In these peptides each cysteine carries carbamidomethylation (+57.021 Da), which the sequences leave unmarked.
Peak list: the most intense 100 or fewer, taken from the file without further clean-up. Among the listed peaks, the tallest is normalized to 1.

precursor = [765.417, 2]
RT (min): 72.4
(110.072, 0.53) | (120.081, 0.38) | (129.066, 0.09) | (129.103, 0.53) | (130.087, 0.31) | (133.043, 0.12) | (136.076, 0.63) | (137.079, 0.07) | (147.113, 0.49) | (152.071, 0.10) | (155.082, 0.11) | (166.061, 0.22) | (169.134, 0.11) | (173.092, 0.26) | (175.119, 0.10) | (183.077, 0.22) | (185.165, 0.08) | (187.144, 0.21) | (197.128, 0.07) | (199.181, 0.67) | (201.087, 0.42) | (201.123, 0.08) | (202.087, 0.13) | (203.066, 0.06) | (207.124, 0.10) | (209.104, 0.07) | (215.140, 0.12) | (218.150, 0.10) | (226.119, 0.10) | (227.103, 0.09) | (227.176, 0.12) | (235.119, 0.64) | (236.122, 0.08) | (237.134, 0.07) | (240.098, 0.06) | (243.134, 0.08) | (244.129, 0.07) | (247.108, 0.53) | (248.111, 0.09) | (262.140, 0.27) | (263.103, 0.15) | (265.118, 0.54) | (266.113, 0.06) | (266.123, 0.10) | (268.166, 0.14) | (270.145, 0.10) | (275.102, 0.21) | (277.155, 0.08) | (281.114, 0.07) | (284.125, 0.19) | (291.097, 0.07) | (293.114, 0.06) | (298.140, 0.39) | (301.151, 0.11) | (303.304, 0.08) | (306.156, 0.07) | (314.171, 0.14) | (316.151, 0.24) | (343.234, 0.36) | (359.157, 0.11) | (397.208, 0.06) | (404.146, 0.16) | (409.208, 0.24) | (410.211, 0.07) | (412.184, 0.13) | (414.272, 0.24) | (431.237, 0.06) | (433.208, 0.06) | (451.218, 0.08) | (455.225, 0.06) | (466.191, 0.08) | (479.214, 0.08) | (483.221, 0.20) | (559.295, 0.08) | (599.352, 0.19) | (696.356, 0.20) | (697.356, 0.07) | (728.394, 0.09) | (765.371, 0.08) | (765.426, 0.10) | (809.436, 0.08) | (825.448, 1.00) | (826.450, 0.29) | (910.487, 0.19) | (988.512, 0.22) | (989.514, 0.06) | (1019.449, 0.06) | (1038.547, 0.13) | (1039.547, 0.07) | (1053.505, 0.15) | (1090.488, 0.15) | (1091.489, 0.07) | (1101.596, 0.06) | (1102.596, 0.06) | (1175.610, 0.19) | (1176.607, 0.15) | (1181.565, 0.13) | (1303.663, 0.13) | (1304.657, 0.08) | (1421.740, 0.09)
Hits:
* LIN[+0.9840]SLYPEGQAPVK - 99%
Mods: deamidation on N3
Monoisotopic mass: 1528.8137 Da
Bonds covered: 8 of 13
From protein: Transgelin-2 (Tagln2, Q9WVA4)
Residues: 65-78
Organism: Mus musculus
Stretches of unproven order: N3-S4, L5-Y6, G9-Q10, P12-V13
Peak assignments:
mz,ion
147.11,y1+
343.23,y3+
414.27,y4+
599.35,y6+
728.39,y7+
825.45,y8+
1101.60,y10+
1303.66,y12+
227.18,b2+
129.10,y1-H2O+
130.09,y1-NH3+
199.18,a2+
266.11,int(PEG-H2O)
268.17,int(APV)
284.13,int(PEG)
298.14,int(IN[+0.9840]S-H2O)
316.15,int(IN[+0.9840]S)
412.18,int(PEGQ)
479.21,int(N[+0.9840]SLY)
483.22,int(PEGQA)
136.08,immonium Y
137.08,immonium Y isotope
826.45,y8+ isotope
1102.60,y10+ isotope
1304.66,y12+ isotope

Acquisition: The sample is from Mus musculus. The sample: strain: C57BL/6J; material: isolated lung alveolar type 2 cells; genotype: Sftpc I73T knock-in (I73T/CreERT). Proteolysis was carried out with trypsin. Fragment spectra were generated by HCD and measured on Q Exactive HF.